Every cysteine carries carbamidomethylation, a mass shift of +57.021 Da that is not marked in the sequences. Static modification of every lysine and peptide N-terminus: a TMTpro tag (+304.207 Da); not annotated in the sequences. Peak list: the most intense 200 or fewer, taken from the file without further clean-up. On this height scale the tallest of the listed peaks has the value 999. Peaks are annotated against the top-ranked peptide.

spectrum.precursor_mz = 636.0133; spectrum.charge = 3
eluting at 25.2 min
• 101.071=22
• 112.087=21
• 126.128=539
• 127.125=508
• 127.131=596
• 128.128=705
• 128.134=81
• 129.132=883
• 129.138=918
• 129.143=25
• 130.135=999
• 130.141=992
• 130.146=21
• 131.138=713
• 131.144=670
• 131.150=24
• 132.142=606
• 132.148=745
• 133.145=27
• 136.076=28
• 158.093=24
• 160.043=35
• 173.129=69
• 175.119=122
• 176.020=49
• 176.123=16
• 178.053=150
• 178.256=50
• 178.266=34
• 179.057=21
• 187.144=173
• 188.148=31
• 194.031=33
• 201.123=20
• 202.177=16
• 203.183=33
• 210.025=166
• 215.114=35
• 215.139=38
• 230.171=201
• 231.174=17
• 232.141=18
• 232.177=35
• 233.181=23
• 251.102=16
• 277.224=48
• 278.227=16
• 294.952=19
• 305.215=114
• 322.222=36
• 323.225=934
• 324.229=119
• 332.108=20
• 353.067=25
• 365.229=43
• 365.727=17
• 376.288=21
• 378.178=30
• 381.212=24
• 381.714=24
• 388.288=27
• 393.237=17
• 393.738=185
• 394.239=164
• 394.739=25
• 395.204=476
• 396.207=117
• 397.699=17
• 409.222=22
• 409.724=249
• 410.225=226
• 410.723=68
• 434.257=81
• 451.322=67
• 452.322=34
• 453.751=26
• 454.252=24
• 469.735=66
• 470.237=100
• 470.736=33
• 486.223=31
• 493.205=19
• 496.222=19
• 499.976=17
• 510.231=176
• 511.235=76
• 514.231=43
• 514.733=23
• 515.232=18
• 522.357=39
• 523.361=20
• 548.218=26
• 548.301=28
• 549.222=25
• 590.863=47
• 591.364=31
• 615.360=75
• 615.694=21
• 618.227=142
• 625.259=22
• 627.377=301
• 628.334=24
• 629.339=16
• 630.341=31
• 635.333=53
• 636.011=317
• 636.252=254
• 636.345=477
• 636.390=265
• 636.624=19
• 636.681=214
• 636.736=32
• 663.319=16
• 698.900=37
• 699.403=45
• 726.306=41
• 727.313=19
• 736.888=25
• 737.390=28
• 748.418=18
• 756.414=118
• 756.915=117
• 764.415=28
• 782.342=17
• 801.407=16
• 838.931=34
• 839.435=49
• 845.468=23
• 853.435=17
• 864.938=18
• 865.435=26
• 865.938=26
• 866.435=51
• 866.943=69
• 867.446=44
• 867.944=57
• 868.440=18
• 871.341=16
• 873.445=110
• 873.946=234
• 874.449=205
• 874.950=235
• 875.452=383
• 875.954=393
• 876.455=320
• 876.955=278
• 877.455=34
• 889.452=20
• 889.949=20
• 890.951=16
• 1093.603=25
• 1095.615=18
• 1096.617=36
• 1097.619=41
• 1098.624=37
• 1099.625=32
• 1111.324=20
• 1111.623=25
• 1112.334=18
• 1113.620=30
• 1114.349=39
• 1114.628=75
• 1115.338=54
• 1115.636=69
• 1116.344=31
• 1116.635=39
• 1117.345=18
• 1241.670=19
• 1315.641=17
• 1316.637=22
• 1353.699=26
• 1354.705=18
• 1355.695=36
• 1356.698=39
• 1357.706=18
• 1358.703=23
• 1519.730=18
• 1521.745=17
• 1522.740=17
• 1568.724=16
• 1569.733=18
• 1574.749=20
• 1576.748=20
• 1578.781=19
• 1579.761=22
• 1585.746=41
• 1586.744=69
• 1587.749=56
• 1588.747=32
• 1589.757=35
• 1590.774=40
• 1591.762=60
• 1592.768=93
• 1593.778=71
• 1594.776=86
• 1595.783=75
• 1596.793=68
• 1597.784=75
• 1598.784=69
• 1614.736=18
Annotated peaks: y1 (175.119); y2 (232.141); y3 (395.204); y4 (510.231); y5 (625.259); y6 (726.306); y10++ (736.888); b1 (434.257); b2 (548.301); b4 (748.418); b5++ (590.863); b7++ (698.900); b8++ (756.414); y1-NH3 (158.093); y2-NH3 (215.114); y3-NH3 (378.178); y4-NH3 (493.205); p-NH3+++ (630.341); p+++ (636.011); imm(R-NH3) (112.087); imm(Y) (136.076); whole tag (305.215); reporter (126.128); reporter (127.125); reporter (127.131); reporter (128.128); reporter (128.134); reporter (129.132); reporter (129.138); reporter (129.143); reporter (130.135); reporter (130.141); reporter (130.146); reporter (131.138); reporter (131.144); reporter (131.150); reporter (132.142); reporter (132.148); reporter (133.145); y1 M+1 (176.123); y3 M+1 (396.207); y4 M+1 (511.235); b5++ M+1 (591.364); p+++ M+1 (636.345); p+++ M+2 (636.681); b7++ M+1 (699.403); y6 M+1 (727.313); y10++ M+1 (737.390); b8++ M+1 (756.915)
Interpretation: ENSLKTDDYGR, almost certain, 99%
Modifications: only the fixed ones | Chemical formula: C69[13C]14H134N18[15N]4O28 | Organism: Mus musculus

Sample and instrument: In terms of species, the sample is from Mus musculus. Experimental condition: material: heart. Peptides were generated by digestion with trypsin. Precursors were fragmented using HCD; instrument: Orbitrap Fusion Lumos.